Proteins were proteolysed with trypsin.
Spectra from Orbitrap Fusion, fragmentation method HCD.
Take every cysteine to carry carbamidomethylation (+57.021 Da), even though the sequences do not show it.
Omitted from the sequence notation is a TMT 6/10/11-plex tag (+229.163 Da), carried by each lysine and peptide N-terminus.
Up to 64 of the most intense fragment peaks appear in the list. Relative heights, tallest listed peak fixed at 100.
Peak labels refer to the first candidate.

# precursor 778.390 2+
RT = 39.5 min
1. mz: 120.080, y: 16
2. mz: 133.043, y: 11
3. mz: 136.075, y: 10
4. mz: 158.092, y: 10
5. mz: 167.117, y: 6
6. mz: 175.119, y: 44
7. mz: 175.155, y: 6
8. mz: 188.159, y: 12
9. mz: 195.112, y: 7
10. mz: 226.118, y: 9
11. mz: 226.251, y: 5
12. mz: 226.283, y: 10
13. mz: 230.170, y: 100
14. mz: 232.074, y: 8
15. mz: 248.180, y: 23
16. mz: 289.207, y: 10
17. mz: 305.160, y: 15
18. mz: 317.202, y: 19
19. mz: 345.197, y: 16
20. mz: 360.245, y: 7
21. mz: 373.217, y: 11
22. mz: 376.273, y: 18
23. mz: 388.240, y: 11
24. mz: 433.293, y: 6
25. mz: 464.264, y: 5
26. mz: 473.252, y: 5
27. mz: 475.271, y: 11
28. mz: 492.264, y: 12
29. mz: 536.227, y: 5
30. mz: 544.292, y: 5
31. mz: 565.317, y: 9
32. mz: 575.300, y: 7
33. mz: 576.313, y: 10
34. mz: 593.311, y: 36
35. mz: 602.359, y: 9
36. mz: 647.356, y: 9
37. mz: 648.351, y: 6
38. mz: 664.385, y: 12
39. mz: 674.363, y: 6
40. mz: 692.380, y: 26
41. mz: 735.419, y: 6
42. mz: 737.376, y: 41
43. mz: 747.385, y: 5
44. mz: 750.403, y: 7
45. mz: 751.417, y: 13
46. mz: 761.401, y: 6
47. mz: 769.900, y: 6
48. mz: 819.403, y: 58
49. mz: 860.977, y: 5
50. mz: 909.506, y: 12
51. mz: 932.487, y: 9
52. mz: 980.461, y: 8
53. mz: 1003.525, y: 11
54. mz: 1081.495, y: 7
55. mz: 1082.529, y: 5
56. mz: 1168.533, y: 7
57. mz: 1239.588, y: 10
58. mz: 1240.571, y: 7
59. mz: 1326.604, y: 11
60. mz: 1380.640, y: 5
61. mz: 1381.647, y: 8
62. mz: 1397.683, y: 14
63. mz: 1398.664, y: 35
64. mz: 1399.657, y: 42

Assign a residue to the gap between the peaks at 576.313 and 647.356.
The residue mass of alanine (A) is 71.037, which matches the gap of 71.043.

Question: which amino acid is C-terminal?
Arginine (R)

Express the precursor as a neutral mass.
Applying (m/z − 1.00728) × 2 yields 1554.765 Da.

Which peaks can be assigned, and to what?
{"tag ion": 230.170, "b(7)": 819.403, "y(1)": 175.119, "y(6)": 737.376, "b(1)": 317.202, "F immonium": 120.080, "y(2)-NH3": 305.160, "C(cam) immonium": 133.043, "b(3)": 475.271, "b(2)": 388.240, "b(9)": 1003.525, "b(4)": 576.313, "y(1)-NH3": 158.092, "a(1)": 289.207, "y(12)": 1239.588, "b(5)": 647.356, "b(8)": 932.487, "y(9)": 980.461, "a(2)": 360.245, "y(11)": 1168.533, "y(4)-NH3": 536.227}

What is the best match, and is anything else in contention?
{"SASTAGDIACAFR": "99%"}

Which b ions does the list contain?
b1, b2, b3, b4, b5, b7, b8 and b9.

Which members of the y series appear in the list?
y1, y6, y9, y11 and y12.

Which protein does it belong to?
SLIT-ROBO Rho GTPase-activating protein 2 (SRGAP2, O75044), residues 1011 to 1023.

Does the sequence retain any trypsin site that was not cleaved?
Missed sites: 0.